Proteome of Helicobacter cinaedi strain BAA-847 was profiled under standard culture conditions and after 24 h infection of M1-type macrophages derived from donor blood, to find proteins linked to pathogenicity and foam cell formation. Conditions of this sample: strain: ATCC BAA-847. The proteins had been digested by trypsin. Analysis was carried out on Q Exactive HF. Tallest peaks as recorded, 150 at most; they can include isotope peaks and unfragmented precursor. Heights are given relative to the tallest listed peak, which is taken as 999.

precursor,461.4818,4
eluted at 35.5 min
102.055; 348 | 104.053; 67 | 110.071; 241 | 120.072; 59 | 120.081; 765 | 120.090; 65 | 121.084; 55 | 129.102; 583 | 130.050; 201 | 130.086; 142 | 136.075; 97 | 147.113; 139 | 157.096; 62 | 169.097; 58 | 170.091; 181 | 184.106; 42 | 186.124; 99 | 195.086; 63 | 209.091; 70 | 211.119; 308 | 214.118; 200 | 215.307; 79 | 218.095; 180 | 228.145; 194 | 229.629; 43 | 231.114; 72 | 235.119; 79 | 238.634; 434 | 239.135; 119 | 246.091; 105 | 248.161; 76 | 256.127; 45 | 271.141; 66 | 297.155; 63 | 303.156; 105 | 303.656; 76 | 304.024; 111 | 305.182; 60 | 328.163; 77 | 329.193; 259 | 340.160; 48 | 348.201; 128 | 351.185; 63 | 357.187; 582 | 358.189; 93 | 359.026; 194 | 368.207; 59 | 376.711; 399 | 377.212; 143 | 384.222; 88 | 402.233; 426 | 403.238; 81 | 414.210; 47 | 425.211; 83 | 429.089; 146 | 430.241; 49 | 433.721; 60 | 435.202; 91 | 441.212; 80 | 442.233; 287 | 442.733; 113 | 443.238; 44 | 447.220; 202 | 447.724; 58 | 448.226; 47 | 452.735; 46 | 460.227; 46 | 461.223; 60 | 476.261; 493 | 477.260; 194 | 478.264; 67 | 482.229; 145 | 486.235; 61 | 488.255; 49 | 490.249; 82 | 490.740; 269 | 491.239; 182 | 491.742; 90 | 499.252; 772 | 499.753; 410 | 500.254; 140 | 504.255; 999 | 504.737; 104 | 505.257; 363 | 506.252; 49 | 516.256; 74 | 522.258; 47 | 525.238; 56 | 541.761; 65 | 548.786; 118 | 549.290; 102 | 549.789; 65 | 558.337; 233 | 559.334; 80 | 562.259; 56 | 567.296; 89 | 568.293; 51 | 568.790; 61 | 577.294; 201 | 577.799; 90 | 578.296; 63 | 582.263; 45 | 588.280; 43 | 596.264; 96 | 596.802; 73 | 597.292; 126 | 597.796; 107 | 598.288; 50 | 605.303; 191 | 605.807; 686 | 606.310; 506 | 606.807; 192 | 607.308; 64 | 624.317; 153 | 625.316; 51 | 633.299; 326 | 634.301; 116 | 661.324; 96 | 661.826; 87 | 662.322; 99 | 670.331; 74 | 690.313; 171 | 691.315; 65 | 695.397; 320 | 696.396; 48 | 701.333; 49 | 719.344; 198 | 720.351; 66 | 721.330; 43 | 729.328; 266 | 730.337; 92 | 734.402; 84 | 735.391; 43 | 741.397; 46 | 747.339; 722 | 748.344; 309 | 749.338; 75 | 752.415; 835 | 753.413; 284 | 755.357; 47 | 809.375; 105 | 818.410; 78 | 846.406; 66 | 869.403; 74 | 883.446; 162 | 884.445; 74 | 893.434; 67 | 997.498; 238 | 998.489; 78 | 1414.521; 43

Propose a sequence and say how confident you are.
#1 AREFEGGVNMGHRPGTK, probability 99%

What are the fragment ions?
immonium E 102.06
immonium M 104.05
immonium H 110.07
immonium F 120.08
immonium F isotope 121.08
y1-H2O 129.10
y1-NH3 130.09
y1 147.11
int GV 157.10
b3-H2O 2+ 170.09
int VN-CO 186.12
int GH 195.09
b2-NH3 211.12
int VN 214.12
int NM-CO 218.10
b2 228.15
int NM 246.09
y2 248.16
int PGT 256.13
int GVN 271.14
y3 305.18
int GGVN 328.16
a3 329.19
b3-NH3 340.16
y6 2+ 348.20
int GHR 351.19
b3 357.19
b3 isotope 358.19
y7 2+ 376.71
y7 2+ isotope 377.21
y4-H2O 384.22
y4 402.23
y4 isotope 403.24
y8-NH3 2+ 433.72
y8 2+ 442.23
y8 2+ isotope 442.73
y8 2+ 2nd isotope 443.24
y13 3+ 447.22
a4 476.26
int MGHR 482.23
y9-H2O 2+ 490.25
y9-NH3 2+ 490.74
y9-NH3 2+ isotope 491.24
y9-NH3 2+ 2nd isotope 491.74
y9 2+ 499.25
y9 2+ isotope 499.75
y9 2+ 2nd isotope 500.25
b4 504.26
b4 isotope 505.26
y10 2+ 548.79
y10 2+ isotope 549.29
y10 2+ 2nd isotope 549.79
y5 558.34
int REFE 562.26
y11-NH3 2+ 568.79
y11 2+ 577.29
y11 2+ isotope 577.80
y11 2+ 2nd isotope 578.30
y12-H2O 2+ 596.80
y12-NH3 2+ 597.29
y12-NH3 2+ isotope 597.80
a5 605.30
y12 2+ 605.81
y12 2+ isotope 606.31
y12 2+ 2nd isotope 606.81
y12 2+ 3rd isotope 607.31
b5 633.30
b5 isotope 634.30
y13-H2O 2+ 661.32
y13-H2O 2+ isotope 661.83
a6 662.32
y13 2+ 670.33
b6 690.31
b6 isotope 691.32
y6 695.40
y6 isotope 696.40
a7 719.34
a7 isotope 720.35
b13 2+ 721.33
b7-H2O 729.33
b7-H2O isotope 730.34
y7-H2O 734.40
y7-NH3 735.39
b7 747.34
b7 isotope 748.34
y7 752.42
y7 isotope 753.41
a8 818.41
b8 846.41
y8 883.45
y8 isotope 884.45
y9 997.50